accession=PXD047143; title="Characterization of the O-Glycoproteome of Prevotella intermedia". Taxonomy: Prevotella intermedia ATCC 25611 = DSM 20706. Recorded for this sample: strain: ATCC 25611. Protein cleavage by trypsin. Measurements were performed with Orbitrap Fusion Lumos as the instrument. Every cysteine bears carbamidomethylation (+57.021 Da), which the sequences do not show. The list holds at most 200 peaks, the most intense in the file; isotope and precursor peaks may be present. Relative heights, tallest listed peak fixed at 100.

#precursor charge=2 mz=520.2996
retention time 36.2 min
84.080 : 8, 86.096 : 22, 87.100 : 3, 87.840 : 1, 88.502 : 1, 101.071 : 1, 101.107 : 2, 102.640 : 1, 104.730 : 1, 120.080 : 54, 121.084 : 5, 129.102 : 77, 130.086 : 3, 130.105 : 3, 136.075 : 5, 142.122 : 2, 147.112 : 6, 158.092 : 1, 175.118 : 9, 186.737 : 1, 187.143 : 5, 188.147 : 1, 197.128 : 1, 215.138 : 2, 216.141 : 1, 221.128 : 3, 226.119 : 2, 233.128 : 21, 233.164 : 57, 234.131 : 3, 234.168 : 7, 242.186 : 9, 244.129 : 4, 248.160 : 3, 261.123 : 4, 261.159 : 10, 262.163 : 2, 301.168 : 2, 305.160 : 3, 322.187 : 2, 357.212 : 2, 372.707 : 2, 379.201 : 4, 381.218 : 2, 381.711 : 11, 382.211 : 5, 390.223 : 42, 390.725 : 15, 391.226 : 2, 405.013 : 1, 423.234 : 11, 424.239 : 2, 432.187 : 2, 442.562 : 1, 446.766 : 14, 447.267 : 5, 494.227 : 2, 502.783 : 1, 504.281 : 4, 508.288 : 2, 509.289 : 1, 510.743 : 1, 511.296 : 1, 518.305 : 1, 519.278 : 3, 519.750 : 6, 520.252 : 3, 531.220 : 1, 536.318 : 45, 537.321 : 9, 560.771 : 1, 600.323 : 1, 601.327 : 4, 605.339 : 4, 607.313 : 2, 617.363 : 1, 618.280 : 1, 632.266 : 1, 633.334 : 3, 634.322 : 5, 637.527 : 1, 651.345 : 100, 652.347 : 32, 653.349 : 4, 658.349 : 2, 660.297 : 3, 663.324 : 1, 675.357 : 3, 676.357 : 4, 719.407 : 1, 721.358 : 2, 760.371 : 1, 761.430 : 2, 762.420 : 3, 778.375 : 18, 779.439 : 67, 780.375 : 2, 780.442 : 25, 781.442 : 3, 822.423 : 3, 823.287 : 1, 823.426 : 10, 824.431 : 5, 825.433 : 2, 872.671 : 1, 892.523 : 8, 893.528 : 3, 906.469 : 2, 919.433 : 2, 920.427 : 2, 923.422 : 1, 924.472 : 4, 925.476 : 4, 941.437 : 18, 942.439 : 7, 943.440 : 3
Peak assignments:
mz,ion
84.080,Imm-K-NH3
86.096,Imm-L/I
87.100,Imm-L/I M+1
101.107,Imm-K
120.080,Imm-F
121.084,Imm-F M+1
158.092,y1-NH3
175.118,y1
187.143,internal-LT-CO
188.147,internal-LT-CO M+1
197.128,internal-LT-H2O
215.138,internal-LT
233.164,a2
234.168,a2 M+1
242.186,internal-LK
244.129,b4-NH3++
261.159,b2
262.163,b2 M+1
305.160,y2-NH3
322.187,y2
357.212,internal-LKD
381.218,y6-H2O++
381.711,y6-NH3++
382.211,y6-NH3++ M+1
390.223,y6++
390.725,y6++ M+1
391.226,y6++ M+2
423.234,y3
424.239,y3 M+1
446.766,y7++
447.267,y7++ M+1
504.281,b4
511.296,prec-H2O++
518.305,y4-H2O
536.318,y4
537.321,y4 M+1
617.363,b5
633.334,y5-H2O
634.322,y5-NH3
651.345,y5
652.347,y5 M+1
653.349,y5 M+2
761.430,y6-H2O
779.439,y6
780.442,y6 M+1
781.442,y6 M+2
892.523,y7
893.528,y7 M+1
Candidates, best first:
1) FLKDLTFR (confidence 99%)
Modifications: none | Chemical formula: C50H78N12O12 | Monoisotopic mass: 1038.5862 Da | Error: -1.5 ppm | Cleavages seen: 7 of 7 | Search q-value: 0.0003